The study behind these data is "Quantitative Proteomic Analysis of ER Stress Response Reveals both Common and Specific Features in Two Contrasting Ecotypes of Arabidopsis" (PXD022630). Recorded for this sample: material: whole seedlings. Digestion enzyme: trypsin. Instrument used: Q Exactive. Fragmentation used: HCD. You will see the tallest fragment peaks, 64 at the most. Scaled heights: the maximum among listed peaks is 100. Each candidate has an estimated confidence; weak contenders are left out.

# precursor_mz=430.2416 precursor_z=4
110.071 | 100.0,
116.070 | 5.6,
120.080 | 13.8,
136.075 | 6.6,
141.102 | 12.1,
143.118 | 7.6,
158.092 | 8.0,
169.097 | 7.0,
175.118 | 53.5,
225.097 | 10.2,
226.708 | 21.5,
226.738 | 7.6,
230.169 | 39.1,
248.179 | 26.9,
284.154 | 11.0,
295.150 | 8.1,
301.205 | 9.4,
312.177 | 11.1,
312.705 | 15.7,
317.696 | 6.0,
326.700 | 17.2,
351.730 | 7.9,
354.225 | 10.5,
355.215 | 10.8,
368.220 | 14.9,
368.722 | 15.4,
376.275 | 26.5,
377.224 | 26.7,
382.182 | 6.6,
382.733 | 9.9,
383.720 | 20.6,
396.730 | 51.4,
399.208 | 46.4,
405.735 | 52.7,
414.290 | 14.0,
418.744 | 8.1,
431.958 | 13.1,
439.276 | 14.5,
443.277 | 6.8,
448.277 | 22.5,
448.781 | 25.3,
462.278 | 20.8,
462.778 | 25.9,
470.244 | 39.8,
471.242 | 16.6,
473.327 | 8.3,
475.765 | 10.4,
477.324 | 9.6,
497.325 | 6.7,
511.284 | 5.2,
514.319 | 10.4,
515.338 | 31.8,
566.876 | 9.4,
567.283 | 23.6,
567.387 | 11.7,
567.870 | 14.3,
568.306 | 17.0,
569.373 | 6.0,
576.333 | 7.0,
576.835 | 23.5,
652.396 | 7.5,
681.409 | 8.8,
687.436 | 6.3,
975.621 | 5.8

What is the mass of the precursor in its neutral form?
1716.937 Da, the result of (m/z minus 1.00728) times 4.

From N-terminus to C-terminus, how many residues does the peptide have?
14 residues.

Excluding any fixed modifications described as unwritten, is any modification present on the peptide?
Yes, modified as follows: a TMT 6/10/11-plex tag on the N-terminus.

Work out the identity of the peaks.
imm. H = 110.071 | internal PA-CO = 141.102 | y1-NH3 = 158.092 | internal PA = 169.097 | y1 = 175.118 | internal SH = 225.097 | whole tag = 230.169 | y5 2+ = 284.154 | y2-NH3 = 295.150 | b1 = 301.205 | y2 = 312.177 | b4-H2O 2+ = 317.696 | b4 2+ = 326.700 | b5-H2O 2+ = 368.220 | b5 2+ = 377.224 | y3-NH3 = 382.182 | b6-H2O 2+ = 396.730 | y3 = 399.208 | b6 2+ = 405.735 | b2 = 414.290 | b7 2+ = 462.278 | y4 = 470.244 | y4 isotope = 471.242 | b3-H2O = 497.325 | b3 = 515.338 | b9 2+ = 576.333 | b4 = 652.396

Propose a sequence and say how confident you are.
1. [+229.1629]-ALTHTGLIDPASHR (confident)

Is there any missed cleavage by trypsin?
The peptide contains none.

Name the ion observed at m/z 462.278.
Identity of m/z 462.278: b7 2+ - the first 7 residues (ALTHTGL), charge 2+.

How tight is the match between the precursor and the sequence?
Calc. m/z 430.2441, error -5.9 ppm.